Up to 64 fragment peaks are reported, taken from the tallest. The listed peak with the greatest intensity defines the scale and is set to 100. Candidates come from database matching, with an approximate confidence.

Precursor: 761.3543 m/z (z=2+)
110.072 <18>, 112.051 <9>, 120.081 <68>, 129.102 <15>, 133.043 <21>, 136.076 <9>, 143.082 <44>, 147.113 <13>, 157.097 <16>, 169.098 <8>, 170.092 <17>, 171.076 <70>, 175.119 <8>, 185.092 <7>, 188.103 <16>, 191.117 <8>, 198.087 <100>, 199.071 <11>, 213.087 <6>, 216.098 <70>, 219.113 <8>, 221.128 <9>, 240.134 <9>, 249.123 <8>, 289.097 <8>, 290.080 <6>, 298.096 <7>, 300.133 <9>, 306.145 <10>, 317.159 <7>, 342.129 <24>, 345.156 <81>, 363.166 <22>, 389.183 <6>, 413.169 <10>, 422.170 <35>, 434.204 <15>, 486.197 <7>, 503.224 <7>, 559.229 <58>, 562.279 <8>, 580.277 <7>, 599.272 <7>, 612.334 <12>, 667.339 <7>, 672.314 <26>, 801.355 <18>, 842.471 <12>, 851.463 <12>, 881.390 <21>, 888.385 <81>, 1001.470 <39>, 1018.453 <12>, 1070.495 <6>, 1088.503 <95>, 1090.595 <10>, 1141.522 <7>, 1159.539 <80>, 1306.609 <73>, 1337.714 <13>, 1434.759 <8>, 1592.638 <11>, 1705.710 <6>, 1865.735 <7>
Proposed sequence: (+57.02)-GTFASLSELHC(+57.02)DK
Probability correct: 70%
Neutral mass: 1520.694 Da
Annotation: 147.113 y1 | 422.170 y3 | 559.229 y4 | 672.314 y5 | 801.355 y6 | 888.385 y7 | 1001.470 y8 | 1088.503 y9 | 1159.539 y10 | 580.277 y10^2 | 1306.609 y11 | 216.098 b2 | 363.166 b3 | 434.204 b4 | 129.102 y1-H2O | 1070.495 y9-H2O | 1141.522 y10-H2O | 198.087 b2-H2O | 345.156 b3-H2O | 503.224 b5-H2O | 188.103 a2 | 191.117 int FA-CO | 219.113 int FA | 221.128 int TF-CO | 249.123 int TF | 298.096 int HC(+57.02) | 306.145 int FAS | 110.072 imm(H) | 120.081 imm(F) | 133.043 imm(C(cam))

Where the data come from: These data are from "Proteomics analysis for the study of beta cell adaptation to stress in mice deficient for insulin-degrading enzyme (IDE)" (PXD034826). Organism(s): Mus musculus. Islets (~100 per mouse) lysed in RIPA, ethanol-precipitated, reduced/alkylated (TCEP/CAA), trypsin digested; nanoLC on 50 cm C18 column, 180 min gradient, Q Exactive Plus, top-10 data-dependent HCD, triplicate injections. Sample conditions: strain: NOD; material: pancreatic islets. Digestion: trypsin. The peak lists were processed by MaxQuant, which moves fragments of known charge to their 1+ m/z.